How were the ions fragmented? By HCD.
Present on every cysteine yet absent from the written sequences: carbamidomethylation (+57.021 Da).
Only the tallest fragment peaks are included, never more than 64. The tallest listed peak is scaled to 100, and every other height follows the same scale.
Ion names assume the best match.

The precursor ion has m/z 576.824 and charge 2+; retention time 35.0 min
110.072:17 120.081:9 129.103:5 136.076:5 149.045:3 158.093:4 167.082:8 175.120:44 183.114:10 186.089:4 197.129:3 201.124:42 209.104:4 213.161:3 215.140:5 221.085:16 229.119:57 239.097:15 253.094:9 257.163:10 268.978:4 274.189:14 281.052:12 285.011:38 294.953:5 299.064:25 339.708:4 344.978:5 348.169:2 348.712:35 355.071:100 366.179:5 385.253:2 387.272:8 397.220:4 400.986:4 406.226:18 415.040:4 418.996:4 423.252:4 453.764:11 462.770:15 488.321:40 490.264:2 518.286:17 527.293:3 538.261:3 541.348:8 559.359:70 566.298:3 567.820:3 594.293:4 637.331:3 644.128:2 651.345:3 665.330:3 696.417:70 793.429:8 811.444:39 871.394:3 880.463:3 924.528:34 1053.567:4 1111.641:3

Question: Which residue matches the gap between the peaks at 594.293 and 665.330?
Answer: The peaks are 71.037 apart, matching alanine (A) with residue mass 71.037.

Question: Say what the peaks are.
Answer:
y(1) 175.120
y(2) 274.189
y(3) 387.272
y(4) 488.321
y(5) 559.359
y(6) 696.417
y(6)^2+ 348.712
y(7) 811.444
y(7)^2+ 406.226
y(8) 924.528
y(8)^2+ 462.770
y(9) 1053.567
y(9)^2+ 527.293
b(2) 229.119
b(5) 594.293
b(6) 665.330
y(1)-NH3 158.093
y(2)-NH3 257.163
y(5)-H2O 541.348
y(6)-H2O^2+ 339.708
y(7)-H2O 793.429
y(7)-H2O^2+ 397.220
y(8)-H2O^2+ 453.764
y(9)-H2O^2+ 518.286
a(2) 201.124
a(5) 566.298
a(6) 637.331
precursor-H2O^2+ 567.820
int(TL-H2O) 197.129
int(HA) 209.104
int(LV) 213.161
int(TL) 215.140
int(DH) 253.094
int(LDH) 366.179
immonium H 110.072

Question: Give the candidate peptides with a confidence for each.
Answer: VELDHATLVR, 99%